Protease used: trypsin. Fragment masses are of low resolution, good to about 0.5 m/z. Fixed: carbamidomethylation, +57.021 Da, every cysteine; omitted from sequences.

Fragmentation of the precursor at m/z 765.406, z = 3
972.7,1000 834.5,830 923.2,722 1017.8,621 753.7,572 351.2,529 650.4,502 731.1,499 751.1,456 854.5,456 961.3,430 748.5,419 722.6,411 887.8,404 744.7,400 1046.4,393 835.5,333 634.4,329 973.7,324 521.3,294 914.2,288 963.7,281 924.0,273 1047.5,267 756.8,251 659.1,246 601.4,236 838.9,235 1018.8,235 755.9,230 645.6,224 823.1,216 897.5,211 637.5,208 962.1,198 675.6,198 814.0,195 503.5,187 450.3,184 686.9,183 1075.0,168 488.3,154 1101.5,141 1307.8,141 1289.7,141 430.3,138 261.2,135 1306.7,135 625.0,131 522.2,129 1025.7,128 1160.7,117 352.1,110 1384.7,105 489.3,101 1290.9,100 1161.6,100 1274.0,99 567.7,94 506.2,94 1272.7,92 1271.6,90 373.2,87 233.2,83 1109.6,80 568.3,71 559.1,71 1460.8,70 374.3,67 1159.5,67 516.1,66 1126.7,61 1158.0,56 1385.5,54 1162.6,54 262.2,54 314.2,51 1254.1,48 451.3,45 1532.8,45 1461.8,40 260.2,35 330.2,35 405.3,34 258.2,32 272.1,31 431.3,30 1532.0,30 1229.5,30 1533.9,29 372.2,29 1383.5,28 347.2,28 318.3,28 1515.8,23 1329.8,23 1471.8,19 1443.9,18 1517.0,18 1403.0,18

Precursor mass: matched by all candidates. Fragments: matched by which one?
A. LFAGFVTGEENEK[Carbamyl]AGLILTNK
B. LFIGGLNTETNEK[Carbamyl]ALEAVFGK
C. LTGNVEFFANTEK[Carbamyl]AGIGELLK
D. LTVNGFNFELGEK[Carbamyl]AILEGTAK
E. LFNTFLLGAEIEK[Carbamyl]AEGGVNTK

B

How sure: very likely, 90%
Fragment matches:
ion	m/z
a2	233.2
b2 or y5^2	261.2
y3	351.2
y3 isotope	352.1
y4	450.3
y4 isotope	451.3
b5	488.3
y9^2	503.5
y5	521.3
y5 isotope	522.2
y10^2	567.7
b6	601.4
y11^2	625.0
b12^2	645.6
y6	650.4
y12^2	675.6
b13^2	731.1
b15-18^2	814.0
b15^2	823.1
y8	834.5
y8 isotope	835.5
b16^2	887.8
b17-18^2	914.2
b17^2	923.2
y18^2	961.3
b18-18^2	963.7
b18^2	972.7
y19^2	1017.8
b19^2	1046.4
b20^2	1075.0
b11	1160.7
b11 isotope	1161.6
b12-18	1271.6
b12	1289.7
b13	1460.8
b13 isotope	1461.8